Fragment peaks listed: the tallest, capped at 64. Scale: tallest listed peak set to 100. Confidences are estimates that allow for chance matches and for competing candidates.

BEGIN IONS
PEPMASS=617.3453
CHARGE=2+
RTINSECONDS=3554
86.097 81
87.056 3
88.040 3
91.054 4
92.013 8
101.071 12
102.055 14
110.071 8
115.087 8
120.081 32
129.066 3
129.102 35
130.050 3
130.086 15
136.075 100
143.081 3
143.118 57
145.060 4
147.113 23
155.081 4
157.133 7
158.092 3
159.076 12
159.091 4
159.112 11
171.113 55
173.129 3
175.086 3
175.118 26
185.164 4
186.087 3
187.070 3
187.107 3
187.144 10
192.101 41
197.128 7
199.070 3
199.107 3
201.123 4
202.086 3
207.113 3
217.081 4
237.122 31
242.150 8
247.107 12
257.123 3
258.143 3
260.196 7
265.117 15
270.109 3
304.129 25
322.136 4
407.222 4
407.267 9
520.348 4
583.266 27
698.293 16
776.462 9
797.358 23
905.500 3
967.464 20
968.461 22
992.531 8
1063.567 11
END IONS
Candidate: VAASEANAIFLK
Est. probability: 99%
Modified residues: none
Elemental formula: C56H92N14O17
Backbone bonds with an ion: 8 of 11
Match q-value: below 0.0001
Stretches of unproven order: V1-A2, A6-A8
Interpreted peaks: 147.113 y1; 260.196 y2; 407.267 y3; 520.348 y4; 776.462 y7; 905.500 y8; 992.531 y9; 1063.567 y10; 171.113 b2; 242.150 b3; 129.102 y1-H2O; 130.086 y1-NH3; 143.118 a2; 257.123 ANA internal; 86.097 imm(L/I); 87.056 imm(N); 102.055 imm(E); 120.081 imm(F)
Likely interfering peptide: YTGIVDC[Carbamidomethyl]FTR [z=2] - 175.118 y1; 265.117 b2; 322.136 b3; 583.266 y4; 698.293 y5; 797.358 y6; 967.464 y8

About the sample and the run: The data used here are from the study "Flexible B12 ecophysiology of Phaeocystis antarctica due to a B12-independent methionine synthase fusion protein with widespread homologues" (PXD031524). Origin (species): Phaeocystis antarctica. Protein cleavage by trypsin. MS instrument: Q Exactive.